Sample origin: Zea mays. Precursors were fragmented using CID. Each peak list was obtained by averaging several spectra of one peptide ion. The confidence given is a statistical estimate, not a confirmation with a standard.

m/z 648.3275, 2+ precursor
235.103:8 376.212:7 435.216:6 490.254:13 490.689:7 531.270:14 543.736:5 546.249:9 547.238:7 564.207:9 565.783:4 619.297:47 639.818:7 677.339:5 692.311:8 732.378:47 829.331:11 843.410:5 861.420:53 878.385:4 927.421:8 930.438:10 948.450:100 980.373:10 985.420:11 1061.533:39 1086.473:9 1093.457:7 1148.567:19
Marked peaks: 235.10 -> b2, 376.21 -> y4, 435.22 -> b4, 490.25 -> y5, 531.27 -> y10^2, 546.25 -> b5-18, 565.78 -> y11-18^2, 619.30 -> y6, 677.34 -> b6, 732.38 -> y7, 843.41 -> y8-18, 861.42 -> y8, 930.44 -> y9-18, 948.45 -> y9, 1061.53 -> y10, 1148.57 -> y11
Top hit: FSLSEIENATGK 99%
Modified residues: none | Chemical formula: C56H90N14O21 | Matched intensity: 79% | Order taken from the database: A9-K12